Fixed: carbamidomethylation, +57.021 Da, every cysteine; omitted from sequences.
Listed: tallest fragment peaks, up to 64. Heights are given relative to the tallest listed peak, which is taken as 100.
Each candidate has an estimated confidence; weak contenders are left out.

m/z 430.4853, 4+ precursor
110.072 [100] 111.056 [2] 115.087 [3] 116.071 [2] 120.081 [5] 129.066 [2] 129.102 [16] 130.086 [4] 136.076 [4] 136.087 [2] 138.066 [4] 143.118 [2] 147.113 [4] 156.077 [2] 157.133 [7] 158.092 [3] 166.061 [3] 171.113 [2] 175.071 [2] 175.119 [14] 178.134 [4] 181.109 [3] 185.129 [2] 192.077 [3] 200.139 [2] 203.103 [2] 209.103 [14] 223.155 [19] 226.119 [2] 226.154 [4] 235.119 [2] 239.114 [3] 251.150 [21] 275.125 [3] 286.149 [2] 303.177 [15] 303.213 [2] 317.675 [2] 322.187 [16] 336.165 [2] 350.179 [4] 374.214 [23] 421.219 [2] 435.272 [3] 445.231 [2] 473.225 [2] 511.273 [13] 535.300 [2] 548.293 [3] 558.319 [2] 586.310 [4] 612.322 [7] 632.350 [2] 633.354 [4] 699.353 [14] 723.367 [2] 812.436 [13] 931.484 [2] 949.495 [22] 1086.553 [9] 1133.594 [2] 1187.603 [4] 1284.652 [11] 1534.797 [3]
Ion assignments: 110.07 = Imm-H, 374.21 = y4+, 949.50 = y9+, 251.15 = internal HL, 223.16 = internal HL-CO, 322.19 = b3+, 303.18 = y3+, 209.10 = internal AH, 699.35 = y7+, 175.12 = y1+, 511.27 = y5+, 812.44 = y8+, 1284.65 = y12+, 1086.55 = y10+, 612.32 = y6+, 157.13 = a2+, 586.31 = internal PTHHL, 350.18 = y7++, 1187.60 = y11+, 158.09 = y1-NH3+, 1534.80 = y14+, 181.11 = internal AH-CO, 239.11 = internal TH, 275.13 = internal HH, 435.27 = b4+, 286.15 = y3-NH3+, 336.17 = internal PTH, 473.23 = internal PTHH, 931.48 = y9-H2O+, 185.13 = b2+, 129.07 = internal AG
Proposed sequence: LAHLPTHHLSTHAGAR
Conf.: secure, 99%
PTMs: none | Elemental formula: C75H119N27O20 | Intensity explained: 78% | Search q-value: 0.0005 | Order not shown by the fragments: L1-A2, G14-A15

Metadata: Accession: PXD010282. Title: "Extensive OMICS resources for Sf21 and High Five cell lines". The study covers Spodoptera frugiperda and Trichoplusia ni. Sample details: strain: Sf21; material: cells; extract: tryptic peptides, high pH reversed-phase prefractionated; method: MaxQuant Andromeda peak list, HCD FTMS. Proteolysis: trypsin. Processing: isotope clusters collapsed and converted to charge 1; other peaks left as measured.